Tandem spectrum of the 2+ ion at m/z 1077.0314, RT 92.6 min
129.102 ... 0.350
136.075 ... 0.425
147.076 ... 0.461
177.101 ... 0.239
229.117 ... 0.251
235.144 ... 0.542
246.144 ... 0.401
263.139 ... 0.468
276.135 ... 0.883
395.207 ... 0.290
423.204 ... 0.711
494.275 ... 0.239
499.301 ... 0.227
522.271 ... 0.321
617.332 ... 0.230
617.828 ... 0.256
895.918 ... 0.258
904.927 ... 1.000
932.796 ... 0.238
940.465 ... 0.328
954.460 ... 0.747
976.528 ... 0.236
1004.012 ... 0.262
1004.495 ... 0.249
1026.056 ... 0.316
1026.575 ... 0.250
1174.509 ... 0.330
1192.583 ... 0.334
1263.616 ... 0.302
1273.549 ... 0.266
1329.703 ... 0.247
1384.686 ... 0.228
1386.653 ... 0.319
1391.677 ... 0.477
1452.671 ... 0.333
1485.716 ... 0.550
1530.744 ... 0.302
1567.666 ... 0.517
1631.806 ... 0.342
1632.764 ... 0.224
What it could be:
  GFAFVTFDDHDTVDKIVVQ	99%
Modifications: none
Molecular formula: C99H145N23O31
Error: +0.3 ppm
Cleavages seen: 9 of 18
Source protein: Heterogeneous nuclear ribonucleoprotein A3 (HNRNPA3, P51991)
Residues: 168-186
Precursor neutral mass: 2152.048 Da
Specificity: one end was not made by the enzyme
Peak labels: b16(2+) (904.927), b3 (276.135), b17(2+) (954.460), b4 (423.204), b14 (1567.666), y1 (147.076), y2 (246.144), y14 (1631.806), b13 (1452.671), b5 (522.271), y13 (1530.744), a4 (395.207), b18(2+) (1004.012), b16-18(2+) (895.918), y2-17 (229.117), a2 (177.101), a5 (494.275)

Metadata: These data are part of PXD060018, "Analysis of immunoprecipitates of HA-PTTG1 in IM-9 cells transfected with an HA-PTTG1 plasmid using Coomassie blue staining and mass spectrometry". Species of origin: Homo sapiens. Sample conditions: strain: IM-9; material: cells; genotype: overexpression of HA-PTTG1; treatment: anti-HA immunoprecipitation (bait HA-PTTG1); extract: anti-HA agarose immunoprecipitate, SDS-PAGE gel bands. Protease for the digest: trypsin. Recorded with HCD fragmentation (instrument: LTQ Orbitrap).